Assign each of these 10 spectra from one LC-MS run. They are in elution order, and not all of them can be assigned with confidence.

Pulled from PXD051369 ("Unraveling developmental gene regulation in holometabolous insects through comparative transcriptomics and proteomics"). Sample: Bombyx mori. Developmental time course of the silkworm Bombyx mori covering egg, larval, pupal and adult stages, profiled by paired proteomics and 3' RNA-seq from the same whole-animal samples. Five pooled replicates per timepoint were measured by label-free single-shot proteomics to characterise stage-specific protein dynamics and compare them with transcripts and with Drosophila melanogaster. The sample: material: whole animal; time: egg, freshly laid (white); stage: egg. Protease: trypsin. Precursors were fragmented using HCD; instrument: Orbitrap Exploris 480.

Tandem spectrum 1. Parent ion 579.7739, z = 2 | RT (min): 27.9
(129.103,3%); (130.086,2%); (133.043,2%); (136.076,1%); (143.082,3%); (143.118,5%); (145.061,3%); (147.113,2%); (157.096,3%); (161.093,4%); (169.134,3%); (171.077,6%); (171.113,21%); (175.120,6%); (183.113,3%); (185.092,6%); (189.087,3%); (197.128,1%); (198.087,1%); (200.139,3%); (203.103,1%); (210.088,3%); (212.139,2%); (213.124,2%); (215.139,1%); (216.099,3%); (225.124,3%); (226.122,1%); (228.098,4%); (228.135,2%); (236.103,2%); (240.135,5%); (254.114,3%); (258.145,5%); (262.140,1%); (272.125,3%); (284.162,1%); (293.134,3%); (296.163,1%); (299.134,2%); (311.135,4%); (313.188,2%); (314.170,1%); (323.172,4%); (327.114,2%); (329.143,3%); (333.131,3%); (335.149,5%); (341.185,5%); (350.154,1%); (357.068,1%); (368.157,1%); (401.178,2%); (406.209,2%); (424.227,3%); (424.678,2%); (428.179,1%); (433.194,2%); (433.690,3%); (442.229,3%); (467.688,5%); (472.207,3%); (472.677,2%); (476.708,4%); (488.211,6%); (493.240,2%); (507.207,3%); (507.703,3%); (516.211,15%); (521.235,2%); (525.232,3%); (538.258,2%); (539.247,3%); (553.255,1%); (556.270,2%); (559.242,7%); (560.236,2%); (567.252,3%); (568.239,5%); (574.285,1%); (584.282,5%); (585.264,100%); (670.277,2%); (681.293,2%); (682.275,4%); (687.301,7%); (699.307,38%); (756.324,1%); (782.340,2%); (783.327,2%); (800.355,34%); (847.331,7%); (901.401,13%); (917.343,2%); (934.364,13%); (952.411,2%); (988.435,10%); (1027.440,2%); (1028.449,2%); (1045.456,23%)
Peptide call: LGSTTNPSN(-17.03)ER, probability 70%
Peak annotations:
143.118  a2
145.061  int(GS)
157.096  int(PS-CO)
161.093  int(ST-CO)
171.077  int(ST-H2O)
171.113  b2
175.120  y1
185.092  int(PS)
189.087  int(ST)
198.087  int(TN-H2O)
203.103  int(TT)
216.099  int(TN)
240.135  b3-H2O
258.145  b3
293.134  y5++
299.134  int(NPS)
341.185  b4-H2O
350.154  y6++
401.178  y3
442.229  b5-H2O
488.211  y4
556.270  b6-H2O
567.252  y5-H2O
568.239  y5-NH3
574.285  b6
585.264  y5
681.293  y6-H2O
682.275  y6-NH3
699.307  y6
782.340  y7-H2O
783.327  y7-NH3
800.355  y7
901.401  y8
988.435  y9
1027.440  y10-H2O
1028.449  y10-H2O isotope
1045.456  y10

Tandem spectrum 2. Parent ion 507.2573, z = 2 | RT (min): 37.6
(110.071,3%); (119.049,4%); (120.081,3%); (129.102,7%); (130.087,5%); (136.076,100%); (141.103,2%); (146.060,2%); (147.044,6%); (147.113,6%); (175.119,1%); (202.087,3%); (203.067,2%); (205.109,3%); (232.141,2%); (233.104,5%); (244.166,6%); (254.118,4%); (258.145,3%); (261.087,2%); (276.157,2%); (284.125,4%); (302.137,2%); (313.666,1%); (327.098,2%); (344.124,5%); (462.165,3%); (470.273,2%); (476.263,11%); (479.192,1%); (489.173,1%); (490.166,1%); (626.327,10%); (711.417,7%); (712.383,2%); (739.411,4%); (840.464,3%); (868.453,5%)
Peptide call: DSVFAPH(+15.99)PK, probability 30%; alternatively DSVFAP(+15.99)HPK, probability 10%
The fragments leave the site open.
Peak annotations (top candidate):
110.071  imm. H
120.081  imm. F
129.102  y1-H2O
130.087  y1-NH3
147.113  y1
203.067  b2
244.166  y2
284.125  b3-H2O
302.137  b3
476.263  y4-H2O
712.383  y6

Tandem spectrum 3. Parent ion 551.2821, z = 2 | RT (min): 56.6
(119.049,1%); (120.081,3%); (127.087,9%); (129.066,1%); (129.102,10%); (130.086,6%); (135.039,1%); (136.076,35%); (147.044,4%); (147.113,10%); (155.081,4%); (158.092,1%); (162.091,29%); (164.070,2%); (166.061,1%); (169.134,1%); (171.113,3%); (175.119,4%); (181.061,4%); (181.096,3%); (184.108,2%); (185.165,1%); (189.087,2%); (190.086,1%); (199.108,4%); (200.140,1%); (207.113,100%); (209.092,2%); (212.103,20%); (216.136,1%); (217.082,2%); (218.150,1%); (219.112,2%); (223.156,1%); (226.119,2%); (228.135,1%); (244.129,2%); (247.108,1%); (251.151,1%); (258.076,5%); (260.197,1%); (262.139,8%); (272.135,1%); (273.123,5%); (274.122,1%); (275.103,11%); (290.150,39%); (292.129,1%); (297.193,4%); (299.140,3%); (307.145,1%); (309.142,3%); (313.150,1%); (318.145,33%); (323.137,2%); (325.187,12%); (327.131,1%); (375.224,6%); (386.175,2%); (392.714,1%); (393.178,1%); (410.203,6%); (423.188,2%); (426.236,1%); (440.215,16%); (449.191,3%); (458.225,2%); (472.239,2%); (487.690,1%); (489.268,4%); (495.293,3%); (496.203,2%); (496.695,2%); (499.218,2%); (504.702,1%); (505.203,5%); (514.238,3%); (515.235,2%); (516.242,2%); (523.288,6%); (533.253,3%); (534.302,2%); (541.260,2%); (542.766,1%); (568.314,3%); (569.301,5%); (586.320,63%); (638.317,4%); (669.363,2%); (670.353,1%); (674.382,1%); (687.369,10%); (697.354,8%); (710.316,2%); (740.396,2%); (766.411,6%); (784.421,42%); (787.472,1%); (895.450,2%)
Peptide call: (+26.02)-YQPTPNIDK, probability 90%
Mass error: -0.5 ppm
Bond coverage: 8 of 8
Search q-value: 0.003
Order taken from the database: none
Peak annotations:
129.102  y1-H2O
130.086  y1-NH3
136.076  imm. Y
147.113  y1
162.091  a1
171.113  int(PT-CO)
181.096  int(PT-H2O)
184.108  int(PN-CO)
190.086  b1
199.108  int(PT)
200.140  int(NI-CO)
212.103  int(PN)
226.119  int(QP)
228.135  int(NI)
244.129  y2-H2O
262.139  y2
290.150  a2
313.150  int(TPN)
318.145  b2
325.187  int(PNI)
375.224  y3
392.714  y7++
410.203  int(PTPN)
426.236  int(TPNI)
440.215  int(PNID)
472.239  y4-NH3
489.268  y4
499.218  b4-NH3
516.242  b4
523.288  int(PTPNI)
542.766  precursor-NH3++
568.314  y5-H2O
586.320  y5
638.317  int(PTPNID)
669.363  y6-H2O
687.369  y6
710.316  b6-NH3
766.411  y7-H2O
784.421  y7
895.450  y8-NH3

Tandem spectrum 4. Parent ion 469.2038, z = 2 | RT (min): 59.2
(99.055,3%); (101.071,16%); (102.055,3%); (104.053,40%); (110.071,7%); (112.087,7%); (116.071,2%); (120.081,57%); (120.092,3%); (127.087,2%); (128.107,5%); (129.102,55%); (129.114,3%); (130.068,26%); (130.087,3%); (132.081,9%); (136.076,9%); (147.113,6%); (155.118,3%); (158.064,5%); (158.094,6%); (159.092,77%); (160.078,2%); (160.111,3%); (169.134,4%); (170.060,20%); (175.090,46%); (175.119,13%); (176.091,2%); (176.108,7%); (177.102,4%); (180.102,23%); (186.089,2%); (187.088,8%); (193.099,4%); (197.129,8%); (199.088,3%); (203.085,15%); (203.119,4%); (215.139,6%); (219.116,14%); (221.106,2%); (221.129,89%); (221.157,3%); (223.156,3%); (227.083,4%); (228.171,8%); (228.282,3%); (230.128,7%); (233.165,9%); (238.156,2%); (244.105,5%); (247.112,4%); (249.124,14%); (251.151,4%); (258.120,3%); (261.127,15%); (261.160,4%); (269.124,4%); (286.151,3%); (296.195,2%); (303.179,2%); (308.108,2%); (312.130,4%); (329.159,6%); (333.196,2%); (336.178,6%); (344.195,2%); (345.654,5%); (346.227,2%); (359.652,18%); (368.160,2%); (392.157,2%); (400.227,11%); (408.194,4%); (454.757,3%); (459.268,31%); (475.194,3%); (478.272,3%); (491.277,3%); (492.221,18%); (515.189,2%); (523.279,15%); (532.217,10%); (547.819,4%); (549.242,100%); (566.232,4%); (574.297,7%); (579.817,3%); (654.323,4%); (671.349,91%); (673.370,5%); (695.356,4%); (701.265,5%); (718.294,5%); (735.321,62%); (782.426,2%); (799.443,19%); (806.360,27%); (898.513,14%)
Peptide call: MAWGYN(-17.03)GR, probability 75%
Peak annotations:
104.053  imm. M
112.087  imm. R-NH3
129.114  imm. R
136.076  imm. Y
158.094  y1-NH3
159.092  imm. W
175.090  a2
175.119  y1
203.085  b2
312.130  y3-NH3
329.159  y3
359.652  y6-NH3++
368.160  y6++
475.194  y4-NH3
492.221  y4
532.217  y5-NH3
549.242  y5
718.294  y6-NH3
735.321  y6
806.360  y7

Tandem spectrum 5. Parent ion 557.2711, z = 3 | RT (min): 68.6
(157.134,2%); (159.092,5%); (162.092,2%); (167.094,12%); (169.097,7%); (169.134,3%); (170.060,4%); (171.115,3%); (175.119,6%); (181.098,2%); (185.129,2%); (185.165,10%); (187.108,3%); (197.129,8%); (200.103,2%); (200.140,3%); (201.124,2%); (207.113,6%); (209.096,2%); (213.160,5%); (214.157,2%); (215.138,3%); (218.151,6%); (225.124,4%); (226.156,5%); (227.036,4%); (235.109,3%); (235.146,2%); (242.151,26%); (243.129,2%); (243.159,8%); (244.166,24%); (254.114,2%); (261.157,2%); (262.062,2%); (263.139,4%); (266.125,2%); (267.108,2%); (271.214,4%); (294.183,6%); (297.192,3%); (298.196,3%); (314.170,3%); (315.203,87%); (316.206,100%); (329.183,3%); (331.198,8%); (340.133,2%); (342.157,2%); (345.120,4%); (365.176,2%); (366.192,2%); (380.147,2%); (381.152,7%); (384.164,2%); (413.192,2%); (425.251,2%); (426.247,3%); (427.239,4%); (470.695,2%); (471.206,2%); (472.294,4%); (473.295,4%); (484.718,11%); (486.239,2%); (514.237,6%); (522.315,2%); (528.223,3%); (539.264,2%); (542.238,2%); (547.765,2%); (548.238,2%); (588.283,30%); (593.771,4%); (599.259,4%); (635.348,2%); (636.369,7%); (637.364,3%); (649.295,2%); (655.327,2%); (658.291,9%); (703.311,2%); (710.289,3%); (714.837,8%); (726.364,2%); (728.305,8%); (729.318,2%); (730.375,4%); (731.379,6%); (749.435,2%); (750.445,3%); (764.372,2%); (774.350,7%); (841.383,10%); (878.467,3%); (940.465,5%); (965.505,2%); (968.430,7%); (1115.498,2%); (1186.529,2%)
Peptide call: AAVLEAFH(+57.02)ADPC(+57.02)SPK, probability 90%
Mass error: -0.9 ppm
Bond coverage: 11 of 14
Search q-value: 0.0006
Order taken from the database: P11-C12, P14-K15
Peak annotations:
214.157  a3
226.156  y2-H2O
242.151  b3
244.166  y2
314.170  y3-NH3
331.198  y3
381.152  int(H(+57.02)AD)
413.192  int(AFH(+57.02))
484.718  y8++
528.223  int(FH(+57.02)AD)
542.238  int(EAFH(+57.02))
588.283  y5
593.771  y10++
658.291  y11++
703.311  y6
714.837  y12++
764.372  y13++
774.350  y7
968.430  y8
1115.498  y9
1186.529  y10

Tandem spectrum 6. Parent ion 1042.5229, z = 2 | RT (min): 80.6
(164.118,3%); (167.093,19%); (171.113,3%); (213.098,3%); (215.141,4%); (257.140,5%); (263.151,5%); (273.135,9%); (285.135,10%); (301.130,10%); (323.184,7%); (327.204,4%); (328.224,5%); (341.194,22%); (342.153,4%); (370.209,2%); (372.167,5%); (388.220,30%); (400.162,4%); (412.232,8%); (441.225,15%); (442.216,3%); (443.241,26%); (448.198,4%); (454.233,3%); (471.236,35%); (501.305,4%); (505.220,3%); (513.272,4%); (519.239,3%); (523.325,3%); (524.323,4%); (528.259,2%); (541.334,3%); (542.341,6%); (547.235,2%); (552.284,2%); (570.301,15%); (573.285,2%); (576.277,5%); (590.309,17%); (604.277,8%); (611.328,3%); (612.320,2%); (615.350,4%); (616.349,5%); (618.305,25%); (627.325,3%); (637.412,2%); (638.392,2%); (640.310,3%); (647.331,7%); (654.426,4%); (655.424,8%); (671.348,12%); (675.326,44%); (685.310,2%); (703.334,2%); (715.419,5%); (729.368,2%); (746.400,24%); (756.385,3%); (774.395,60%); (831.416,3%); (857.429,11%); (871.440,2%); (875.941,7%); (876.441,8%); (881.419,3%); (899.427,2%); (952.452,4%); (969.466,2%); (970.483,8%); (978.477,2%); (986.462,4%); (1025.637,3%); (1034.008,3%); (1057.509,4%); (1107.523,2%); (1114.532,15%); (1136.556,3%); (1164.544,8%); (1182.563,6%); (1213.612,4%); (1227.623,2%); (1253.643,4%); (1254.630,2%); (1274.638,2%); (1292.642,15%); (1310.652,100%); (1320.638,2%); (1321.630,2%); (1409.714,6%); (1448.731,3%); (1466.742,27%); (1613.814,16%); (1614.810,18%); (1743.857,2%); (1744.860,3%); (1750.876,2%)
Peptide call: VAYHFGVPVGAEWTGTAH(+57.02)K, probability 90%
Mass error: +1.8 ppm
Bond coverage: 16 of 18
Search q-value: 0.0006
Order taken from the database: V1-A2, G15-T16
Peak annotations:
171.113  b2
257.140  int(HF-CO)
273.135  int(YH-CO)
285.135  int(HF)
301.130  int(YH)
323.184  y2-H2O
341.194  y2
372.167  int(AYH)
412.232  y3
441.225  int(HFGV)
443.241  a4
448.198  int(YHF)
454.233  int(PVGAE)
471.236  b4
505.220  int(YHFG)
519.239  int(AYHF)
552.284  y5-H2O
570.301  y5
590.309  a5
618.305  b5
640.310  int(PVGAEW)
647.331  a6
671.348  y6
675.326  b6
746.400  a7
756.385  b7-H2O
774.395  b7
857.429  y7
871.440  b8
875.941  y16++
876.441  y16++ isotope
969.466  b18++
986.462  y8
1034.008  precursor-NH3++
1057.509  y9
1114.532  y10
1227.623  b12
1292.642  y12-H2O
1310.652  y12
1409.714  y13
1448.731  y14-H2O
1466.742  y14
1613.814  y15
1614.810  y15 isotope
1743.857  b17
1744.860  b17 isotope
1750.876  y16

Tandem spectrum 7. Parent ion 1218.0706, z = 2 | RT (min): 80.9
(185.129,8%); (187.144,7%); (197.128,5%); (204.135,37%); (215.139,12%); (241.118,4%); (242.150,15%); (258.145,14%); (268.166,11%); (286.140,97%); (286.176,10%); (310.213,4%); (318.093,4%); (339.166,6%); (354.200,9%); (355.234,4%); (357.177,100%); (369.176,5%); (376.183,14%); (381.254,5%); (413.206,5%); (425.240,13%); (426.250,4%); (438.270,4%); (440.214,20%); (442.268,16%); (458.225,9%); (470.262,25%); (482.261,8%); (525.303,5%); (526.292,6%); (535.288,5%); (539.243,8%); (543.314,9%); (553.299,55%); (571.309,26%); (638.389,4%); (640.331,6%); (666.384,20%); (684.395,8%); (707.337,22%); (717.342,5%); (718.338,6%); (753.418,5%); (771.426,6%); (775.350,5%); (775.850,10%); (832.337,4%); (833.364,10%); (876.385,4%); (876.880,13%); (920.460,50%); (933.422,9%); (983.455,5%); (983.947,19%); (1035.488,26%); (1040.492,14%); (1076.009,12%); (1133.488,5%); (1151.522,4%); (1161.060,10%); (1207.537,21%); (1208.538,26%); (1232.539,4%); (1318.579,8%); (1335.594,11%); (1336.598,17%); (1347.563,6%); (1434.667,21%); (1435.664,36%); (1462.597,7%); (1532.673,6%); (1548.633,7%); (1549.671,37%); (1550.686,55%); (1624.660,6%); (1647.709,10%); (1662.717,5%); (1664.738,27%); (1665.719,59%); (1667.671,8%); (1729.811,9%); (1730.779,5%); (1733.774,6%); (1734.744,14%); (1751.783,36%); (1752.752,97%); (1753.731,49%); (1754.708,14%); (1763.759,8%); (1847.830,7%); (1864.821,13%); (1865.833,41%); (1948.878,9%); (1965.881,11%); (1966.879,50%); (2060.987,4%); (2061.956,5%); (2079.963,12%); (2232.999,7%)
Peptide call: DGLALTLSN(+0.98)DVQGDDGRPAYGDGK, probability 95%; alternatively DGLALTLSNDVQ(+0.98)GDDGRPAYGDGK, probability 5%
The fragments leave the site open.
Mass error: +0.7 ppm
Bond coverage: 16 of 23
Order taken from the database: D1-L3, G13-D14, G16-R17, P18-A19, G21-D22, G23-K24
Peak annotations (top candidate):
185.129  int(LA)
187.144  int(LT-CO)
197.128  int(LT-H2O)
204.135  y2
215.139  int(LT)
242.150  int(GLA)
258.145  a3
268.166  int(ALT-H2O)
286.140  b3
286.176  int(ALT)
318.093  int(SN(+0.98)D)
339.166  b4-H2O
355.234  int(GLAL)
357.177  b4
376.183  y4
442.268  a5
470.262  b5
539.243  y5
543.314  a6
553.299  b6-H2O
571.309  b6
666.384  b7-H2O
684.395  b7
707.337  y7
753.418  b8-H2O
771.426  b8
775.350  y15++
876.385  y17++
920.460  y9
1035.488  y10
1133.488  y11-NH3
1207.537  y12
1208.538  y12 isotope
1318.579  y13-NH3
1335.594  y13
1336.598  y13 isotope
1434.667  y14
1435.664  y14 isotope
1532.673  y15-NH3
1864.821  y18
1965.881  y19
2061.956  y20-NH3

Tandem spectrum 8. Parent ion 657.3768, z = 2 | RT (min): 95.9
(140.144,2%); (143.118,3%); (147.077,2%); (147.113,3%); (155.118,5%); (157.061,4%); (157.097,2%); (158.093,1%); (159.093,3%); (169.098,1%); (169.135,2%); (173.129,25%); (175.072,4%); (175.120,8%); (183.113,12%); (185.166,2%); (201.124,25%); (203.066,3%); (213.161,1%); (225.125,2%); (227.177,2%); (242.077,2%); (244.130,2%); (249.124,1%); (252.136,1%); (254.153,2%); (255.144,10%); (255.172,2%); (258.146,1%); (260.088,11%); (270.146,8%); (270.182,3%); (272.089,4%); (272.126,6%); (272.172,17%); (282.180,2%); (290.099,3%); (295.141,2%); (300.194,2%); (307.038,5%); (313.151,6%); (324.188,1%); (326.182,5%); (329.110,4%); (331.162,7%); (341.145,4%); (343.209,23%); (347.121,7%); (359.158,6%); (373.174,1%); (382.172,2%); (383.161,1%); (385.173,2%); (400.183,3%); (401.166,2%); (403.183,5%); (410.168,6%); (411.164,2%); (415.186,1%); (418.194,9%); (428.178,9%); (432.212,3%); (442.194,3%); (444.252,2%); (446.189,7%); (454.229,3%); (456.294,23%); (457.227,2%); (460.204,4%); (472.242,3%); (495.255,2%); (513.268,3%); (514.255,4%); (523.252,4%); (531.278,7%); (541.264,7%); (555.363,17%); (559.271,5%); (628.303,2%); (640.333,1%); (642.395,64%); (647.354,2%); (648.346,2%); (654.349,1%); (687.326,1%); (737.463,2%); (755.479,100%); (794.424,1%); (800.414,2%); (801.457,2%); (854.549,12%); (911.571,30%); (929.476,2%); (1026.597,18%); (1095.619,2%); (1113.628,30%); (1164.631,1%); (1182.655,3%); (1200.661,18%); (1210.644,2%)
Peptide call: LSSDGVLSVIAPR, probability 99%
Mass error: +3.0 ppm
Bond coverage: 12 of 12
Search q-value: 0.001
Order taken from the database: none
Peak annotations:
147.077  int(SS-CO)
157.061  int(SS-H2O)
157.097  int(GV)
158.093  y1-NH3
169.098  int(AP)
173.129  a2
175.072  int(SS)
175.120  y1
183.113  b2-H2O
185.166  int(VL-CO)
201.124  b2
203.066  int(SD)
213.161  int(VL)
242.077  int(SDG-H2O)
255.144  y2-NH3
260.088  int(SDG)
270.146  b3-H2O
270.182  int(GVL)
272.089  int(SSD-H2O)
272.126  int(DGV)
272.172  y2
282.180  int(IAP)
290.099  int(SSD)
300.194  int(VLS)
326.182  y3-NH3
343.209  y3
347.121  int(SSDG)
359.158  int(SDGV)
385.173  b4-H2O
403.183  b4
432.212  a5
442.194  b5-H2O
456.294  y4
460.204  b5
531.278  a6
541.264  b6-H2O
555.363  y5
559.271  b6
642.395  y6
654.349  b7-H2O
737.463  y7-H2O
755.479  y7
854.549  y8
911.571  y9
1026.597  y10
1095.619  y11-H2O
1113.628  y11
1182.655  y12-H2O
1200.661  y12

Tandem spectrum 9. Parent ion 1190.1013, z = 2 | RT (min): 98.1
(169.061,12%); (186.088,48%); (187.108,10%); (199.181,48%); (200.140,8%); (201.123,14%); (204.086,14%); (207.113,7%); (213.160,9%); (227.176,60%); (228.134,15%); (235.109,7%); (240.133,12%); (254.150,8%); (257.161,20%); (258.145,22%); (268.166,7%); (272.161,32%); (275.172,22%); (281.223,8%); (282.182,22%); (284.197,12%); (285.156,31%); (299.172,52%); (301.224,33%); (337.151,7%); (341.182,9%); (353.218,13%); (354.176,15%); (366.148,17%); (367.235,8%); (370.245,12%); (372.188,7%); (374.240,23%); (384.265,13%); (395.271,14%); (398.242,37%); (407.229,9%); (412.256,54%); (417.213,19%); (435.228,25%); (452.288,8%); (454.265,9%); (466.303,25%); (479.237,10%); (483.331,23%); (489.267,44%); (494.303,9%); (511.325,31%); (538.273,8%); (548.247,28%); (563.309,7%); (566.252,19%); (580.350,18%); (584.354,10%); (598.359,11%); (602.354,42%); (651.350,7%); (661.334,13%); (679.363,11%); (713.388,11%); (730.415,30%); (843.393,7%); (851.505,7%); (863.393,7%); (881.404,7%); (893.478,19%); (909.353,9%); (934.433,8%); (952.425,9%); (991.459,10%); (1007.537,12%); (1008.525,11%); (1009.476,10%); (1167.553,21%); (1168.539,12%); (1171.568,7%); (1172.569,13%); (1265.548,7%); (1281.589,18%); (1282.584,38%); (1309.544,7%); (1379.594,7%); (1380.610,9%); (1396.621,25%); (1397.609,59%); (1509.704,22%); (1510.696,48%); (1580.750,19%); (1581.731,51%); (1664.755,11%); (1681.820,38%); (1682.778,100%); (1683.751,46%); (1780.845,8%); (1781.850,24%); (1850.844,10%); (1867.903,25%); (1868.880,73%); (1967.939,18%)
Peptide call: LLGQVSVTALDN(+0.98)C(+57.02)NYQLDVQK, probability 80%; alternatively LLGQVSVTALDNC(+57.02)N(+0.98)YQLDVQK, probability 20%
The fragments leave the site open.
Peak annotations (top candidate):
186.088  int(GQ)
187.108  int(VS)
199.181  a2
200.140  int(QV-CO)
201.123  int(VT)
227.176  b2
228.134  int(QV)
254.150  int(VTA-H2O)
257.161  y2-H2O
258.145  y2-NH3
272.161  int(VTA)
275.172  y2
284.197  b3
285.156  int(GQV)
299.172  int(LGQ)
372.188  int(GQVS)
374.240  y3
384.265  a4
398.242  int(LGQV)
412.256  b4
483.331  a5
489.267  y4
494.303  b5-NH3
511.325  b5
580.350  b6-H2O
598.359  b6
602.354  y5
713.388  y6-NH3
730.415  y6
851.505  b9-H2O
893.478  y7
1167.553  y9
1265.548  y10-NH3
1282.584  y10
1379.594  y11-H2O
1397.609  y11
1510.696  y12
1581.731  y13
1664.755  y14-H2O
1682.778  y14
1781.850  y15
1850.844  y16-H2O
1868.880  y16
1967.939  y17

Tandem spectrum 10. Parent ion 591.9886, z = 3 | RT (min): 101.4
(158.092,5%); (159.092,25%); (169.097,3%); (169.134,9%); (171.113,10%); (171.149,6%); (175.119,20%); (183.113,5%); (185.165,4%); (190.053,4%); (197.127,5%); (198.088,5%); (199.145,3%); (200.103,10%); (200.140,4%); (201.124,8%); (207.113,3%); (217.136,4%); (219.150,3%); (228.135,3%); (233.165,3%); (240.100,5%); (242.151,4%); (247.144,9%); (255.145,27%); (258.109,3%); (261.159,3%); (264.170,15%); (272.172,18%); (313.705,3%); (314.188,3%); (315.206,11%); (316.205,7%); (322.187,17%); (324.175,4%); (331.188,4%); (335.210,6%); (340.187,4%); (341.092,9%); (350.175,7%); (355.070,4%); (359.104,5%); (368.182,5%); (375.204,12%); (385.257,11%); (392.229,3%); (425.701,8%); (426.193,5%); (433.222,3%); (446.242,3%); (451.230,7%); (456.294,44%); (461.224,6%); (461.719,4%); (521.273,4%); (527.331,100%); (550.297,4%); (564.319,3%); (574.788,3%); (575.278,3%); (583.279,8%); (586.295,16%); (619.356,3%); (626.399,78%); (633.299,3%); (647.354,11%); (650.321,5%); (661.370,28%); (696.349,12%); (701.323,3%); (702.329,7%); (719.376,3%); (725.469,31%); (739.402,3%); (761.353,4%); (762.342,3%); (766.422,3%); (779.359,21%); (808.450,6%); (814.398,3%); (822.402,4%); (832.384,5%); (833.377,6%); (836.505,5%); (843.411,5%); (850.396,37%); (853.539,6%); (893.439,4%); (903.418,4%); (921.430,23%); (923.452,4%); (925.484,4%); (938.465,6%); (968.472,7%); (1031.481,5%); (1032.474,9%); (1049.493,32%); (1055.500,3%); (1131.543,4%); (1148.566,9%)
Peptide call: KIQEEEAAQVVAALPR + a sodium ion in place of a proton (+21.982 Da) (site open), probability 90%
Peak annotations:
158.092  y1-NH3
171.113  int(VA)
171.149  int(VV-CO)
175.119  y1
199.145  int(VV)
200.103  int(AQ)
200.140  int(QV-CO)
228.135  int(QV)
242.151  int(IQ)
255.145  y2-NH3
264.170  y5++
272.172  y2
313.705  y6++
385.257  y3
425.701  b7++
456.294  y4
461.224  b8++
521.273  b4
527.331  y5
574.788  b10++
626.399  y6
633.299  b5-NH3
650.321  b5
725.469  y7
761.353  b6-H2O
762.342  b6-NH3
779.359  b6
822.402  a7
832.384  b7-H2O
833.377  b7-NH3
836.505  y8-NH3
850.396  b7
853.539  y8
893.439  a8
903.418  b8-H2O
921.430  b8
1031.481  b9-H2O
1032.474  b9-NH3
1049.493  b9
1131.543  b10-NH3
1148.566  b10